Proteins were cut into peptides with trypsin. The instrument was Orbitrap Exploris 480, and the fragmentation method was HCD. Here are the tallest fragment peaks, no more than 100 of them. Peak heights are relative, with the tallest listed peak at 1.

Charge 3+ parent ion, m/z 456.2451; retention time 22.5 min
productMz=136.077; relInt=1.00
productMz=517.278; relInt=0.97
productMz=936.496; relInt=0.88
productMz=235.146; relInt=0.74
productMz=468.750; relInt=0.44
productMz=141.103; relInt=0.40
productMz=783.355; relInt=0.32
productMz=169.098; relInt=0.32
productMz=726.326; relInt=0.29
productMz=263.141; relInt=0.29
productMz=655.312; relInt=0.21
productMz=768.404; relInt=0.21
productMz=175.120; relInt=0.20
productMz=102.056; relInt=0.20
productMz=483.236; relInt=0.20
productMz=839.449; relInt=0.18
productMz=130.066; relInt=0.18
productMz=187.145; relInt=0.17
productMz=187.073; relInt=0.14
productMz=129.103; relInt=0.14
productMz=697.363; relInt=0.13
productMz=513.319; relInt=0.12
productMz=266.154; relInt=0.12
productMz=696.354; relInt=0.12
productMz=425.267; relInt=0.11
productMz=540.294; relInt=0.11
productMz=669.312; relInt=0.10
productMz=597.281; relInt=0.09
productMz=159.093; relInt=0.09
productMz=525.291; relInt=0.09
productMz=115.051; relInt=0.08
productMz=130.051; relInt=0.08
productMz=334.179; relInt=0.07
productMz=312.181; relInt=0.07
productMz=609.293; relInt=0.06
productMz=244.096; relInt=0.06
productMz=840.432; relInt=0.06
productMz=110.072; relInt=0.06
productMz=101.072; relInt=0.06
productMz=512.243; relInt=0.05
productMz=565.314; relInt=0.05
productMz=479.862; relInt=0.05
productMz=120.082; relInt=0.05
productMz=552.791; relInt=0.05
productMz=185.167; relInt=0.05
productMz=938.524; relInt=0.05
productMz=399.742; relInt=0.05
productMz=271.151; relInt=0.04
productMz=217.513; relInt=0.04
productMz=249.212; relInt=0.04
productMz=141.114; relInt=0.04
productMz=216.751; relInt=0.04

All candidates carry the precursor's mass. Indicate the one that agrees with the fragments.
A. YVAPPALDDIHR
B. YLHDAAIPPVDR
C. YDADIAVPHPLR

A
b and y ions matched to peaks: 13 for A, 1 for B and 1 for C.

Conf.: 0.99
Fragment annotation:
* 110.072 = imm H
* 136.077 = imm Y
* 141.103 = internal AP-28
* 169.098 = internal AP
* 175.120 = y1
* 235.146 = a2
* 263.141 = b2
* 266.154 = internal APP
* 312.181 = y2
* 334.179 = b3
* 425.267 = y3
* 468.750 = y8(2+)
* 517.278 = y9(2+)
* 540.294 = y4
* 552.791 = y10(2+)
* 609.293 = internal PPALDD
* 655.312 = y5
* 768.404 = y6
* 839.449 = y7
* 936.496 = y8